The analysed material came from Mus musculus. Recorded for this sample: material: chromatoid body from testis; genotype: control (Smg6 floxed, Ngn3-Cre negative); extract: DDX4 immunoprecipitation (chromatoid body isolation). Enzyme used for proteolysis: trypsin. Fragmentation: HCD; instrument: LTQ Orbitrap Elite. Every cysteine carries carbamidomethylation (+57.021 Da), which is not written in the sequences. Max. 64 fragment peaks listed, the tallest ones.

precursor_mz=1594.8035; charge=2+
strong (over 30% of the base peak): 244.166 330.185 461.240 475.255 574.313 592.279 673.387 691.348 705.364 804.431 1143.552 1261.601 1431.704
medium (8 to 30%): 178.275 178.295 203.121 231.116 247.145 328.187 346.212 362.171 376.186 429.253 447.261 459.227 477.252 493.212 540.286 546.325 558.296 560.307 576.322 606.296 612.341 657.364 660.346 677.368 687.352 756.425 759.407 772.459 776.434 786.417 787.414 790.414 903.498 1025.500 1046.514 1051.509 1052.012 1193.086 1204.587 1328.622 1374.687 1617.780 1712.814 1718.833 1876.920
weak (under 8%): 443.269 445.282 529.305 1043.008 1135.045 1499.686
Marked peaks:
244.166	y2 +PK
787.414	y7
1046.514	y9 +CV
1204.587	y11 +GT
1261.601	y12 +G
1374.687	y13 +L
1431.704	y14 +G
1617.780	y15 +W
1718.833	y16 +T
1876.920	y18 +GT
1051.509	y20++ +PQ
1143.552	y22++ +PS
1193.086	y23++ +V
231.116	b2 +VM
330.185	b3 +V
443.269	b4 +L
558.296	b5 +D
705.364	b6 +F
804.431	b7 +V
903.498	b8 +V
1135.045	y22-NH3++
540.286	b5-H2O
687.352	b6-H2O
786.417	b7-H2O
203.121	a2
677.368	a6
776.434	a7
247.145	internal FV
328.187	internal VLD
346.212	internal FVV
362.171	internal DFV
376.186	internal LDF
459.227	internal MVLD
461.240	internal DFVV
475.255	internal VLDF
1052.012	y20++ isotope
Sequence: VMVLDFVVPSPQGTTWGLGGTCVNVGCIPK - 99%
PTMs: only the fixed ones
Molecular formula: C142H226N36O41S3
Calculated mass: 3187.5868 Da
Error: +1.8 ppm
Share of listed intensity explained: 64%
Cleavages seen: 18 of 29
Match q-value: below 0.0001
Measured neutral mass: 3187.592 Da
Order not fixed by the main ion series: V1-M2, P9-S10, P11-Q12, G13-T14, G20-T21, C22-V23, N24-I28, P29-K30